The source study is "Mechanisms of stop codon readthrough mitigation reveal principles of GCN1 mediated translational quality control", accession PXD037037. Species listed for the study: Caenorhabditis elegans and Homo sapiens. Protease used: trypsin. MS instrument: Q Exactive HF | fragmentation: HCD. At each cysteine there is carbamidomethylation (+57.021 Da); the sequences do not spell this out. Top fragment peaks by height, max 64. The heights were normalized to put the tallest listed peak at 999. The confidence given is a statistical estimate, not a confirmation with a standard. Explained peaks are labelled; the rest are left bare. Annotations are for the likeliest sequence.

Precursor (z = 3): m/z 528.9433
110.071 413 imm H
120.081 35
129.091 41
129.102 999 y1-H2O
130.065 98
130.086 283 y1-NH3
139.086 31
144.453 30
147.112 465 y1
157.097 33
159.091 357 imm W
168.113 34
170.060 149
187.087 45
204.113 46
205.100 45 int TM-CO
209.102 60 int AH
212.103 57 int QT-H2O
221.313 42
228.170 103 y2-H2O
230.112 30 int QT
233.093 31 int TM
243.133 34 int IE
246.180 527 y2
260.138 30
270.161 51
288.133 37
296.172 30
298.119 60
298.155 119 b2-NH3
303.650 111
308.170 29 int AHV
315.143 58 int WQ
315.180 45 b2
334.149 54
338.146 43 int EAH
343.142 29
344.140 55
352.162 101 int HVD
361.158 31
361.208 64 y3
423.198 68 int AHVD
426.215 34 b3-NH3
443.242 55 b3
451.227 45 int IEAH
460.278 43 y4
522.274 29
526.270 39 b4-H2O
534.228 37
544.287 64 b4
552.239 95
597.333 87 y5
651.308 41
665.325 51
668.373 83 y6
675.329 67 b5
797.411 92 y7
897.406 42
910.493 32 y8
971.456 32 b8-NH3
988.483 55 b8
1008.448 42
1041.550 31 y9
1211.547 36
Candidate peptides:
  KWQTMIEAHVDVK 90%
  WKQTMIEAHVDVK 5%
Two adjacent residues could be the other way round.
Formula: C71H113N19O20S; Theoretical neutral mass: 1583.8130 Da; Precursor error: -3.1 ppm; Bond coverage: 11 of 12; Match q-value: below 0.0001; Observed mass: 1583.808 Da; Residues the ladder does not order: K1-W2